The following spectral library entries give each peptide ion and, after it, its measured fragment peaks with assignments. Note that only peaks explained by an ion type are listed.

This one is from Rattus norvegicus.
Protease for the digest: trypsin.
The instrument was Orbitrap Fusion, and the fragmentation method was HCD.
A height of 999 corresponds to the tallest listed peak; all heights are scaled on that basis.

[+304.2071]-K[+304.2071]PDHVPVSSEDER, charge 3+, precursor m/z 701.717
158.092=52 [y1-NH3]
169.133=80 [internal-VP-CO]
175.119=349 [y1]
197.128=55 [internal-VP]
245.077=28 [internal-ED]
284.160=41 [internal-PVS]
286.151=55 [y2-H2O]
287.135=74 [y2-NH3]
304.161=999 [y2]
305.214=226 [whole tag]
350.145=71 [internal-PDH]
369.262=151 [b1 2+]
419.140=29 [internal-SSED]
419.188=63 [y3]
449.214=47 [internal-PDHV]
475.301=535 [b3 2+]
543.831=416 [b4 2+]
593.365=63 [b5 2+]
615.262=74 [internal-PVSSED]
722.295=87 [y6]
737.516=121 [b1]
821.364=30 [y7]
900.406=59 [y8-H2O]
901.389=41 [y8-NH3]
918.416=617 [y8]
949.596=43 [b3]
1017.484=57 [y9]
1086.656=31 [b4]
1136.533=30 [y10-H2O]
1154.543=301 [y10]
1366.622=133 [y12]
Estimated confidence: 99%

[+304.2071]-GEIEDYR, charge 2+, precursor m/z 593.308
136.076=106 [immonium Y]
157.109=21 [y1-H2O]
158.093=84 [y1-NH3]
175.119=214 [y1]
305.215=31 [whole tag]
320.172=13 [y2-H2O]
321.156=87 [y2-NH3]
338.182=999 [y2]
362.236=26 [b1]
436.183=16 [y3-NH3]
453.209=22 [y3]
463.283=20 [a2]
491.279=103 [b2]
604.363=30 [b3]
695.336=22 [y5]
733.406=28 [b4]
848.434=69 [b5]
Estimated confidence: 95%

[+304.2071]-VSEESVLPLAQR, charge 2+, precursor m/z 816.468
158.092=160 [y1-NH3]
175.119=806 [y1]
183.149=234 [internal-LP-CO]
200.103=209 [internal-AQ]
211.144=270 [internal-LP]
282.181=253 [internal-PLA]
286.151=180 [y2-NH3]
303.177=93 [y2]
305.214=595 [whole tag]
346.124=111 [internal-SEE]
357.188=160 [y3-NH3]
374.214=196 [y3]
376.288=723 [a1]
404.282=999 [b1]
410.239=242 [internal-PLAQ]
491.315=225 [b2]
567.324=528 [y5-NH3]
584.351=748 [y5]
592.362=86 [a3]
620.357=234 [b3]
680.408=134 [y6-NH3]
697.435=292 [y6]
749.400=304 [b4]
796.503=156 [y7]
818.421=328 [b5-H2O]
836.432=527 [b5]
883.536=855 [y8]
907.504=137 [a6]
917.489=293 [b6-H2O]
935.500=454 [b6]
994.565=84 [y9-H2O]
1012.578=452 [y9]
1048.584=340 [b7]
1141.619=146 [y10]
1228.652=713 [y11]
Estimated confidence: 99%

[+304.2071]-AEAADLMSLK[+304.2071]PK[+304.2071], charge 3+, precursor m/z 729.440
258.108=28 [internal-AAD]
305.214=382 [whole tag]
348.257=81 [a1]
376.252=176 [b1]
451.320=299 [y1]
477.300=25 [a2]
490.841=35 [y3 2+]
505.294=207 [b2]
530.363=111 [y2-H2O]
546.394=30 [internal-LK[+304.2071]]
548.335=25 [a3]
548.373=999 [y2]
576.332=180 [b3]
590.899=35 [y5 2+]
619.374=20 [a4]
633.426=64 [internal-SLK[+304.2071]]
647.369=113 [b4]
762.396=531 [b5]
764.466=38 [internal-MSLK[+304.2071]]
819.973=42 [b10 2+]
847.484=20 [a6]
875.480=209 [b6]
980.677=40 [y3]
1006.521=122 [b7]
1075.542=77 [b8-H2O]
1093.552=85 [b8]
1180.792=34 [y5]
1188.626=66 [b9-H2O]
1206.637=24 [b9]
Estimated confidence: 99%

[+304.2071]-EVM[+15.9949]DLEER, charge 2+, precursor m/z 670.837
157.108=41 [y1-H2O]
158.092=151 [y1-NH3]
175.119=691 [y1]
243.134=55 [internal-LE]
286.151=41 [y2-H2O]
287.135=106 [y2-NH3]
304.161=999 [y2]
305.214=106 [whole tag]
406.262=97 [a1]
434.257=402 [b1]
505.330=328 [a2]
529.262=43 [y4-NH3]
533.325=203 [b2]
546.288=952 [y4]
616.362=65 [b3-CH4SO]
638.839=448 [p-CH4SO 2+]
643.306=36 [y5-H2O]
661.315=70 [y5]
731.389=462 [b4-CH4SO]
744.351=49 [y6-CH4SO]
795.388=100 [b4]
843.420=163 [y7-CH4SO]
844.472=100 [b5-CH4SO]
973.516=109 [b6-CH4SO]
Estimated confidence: 99%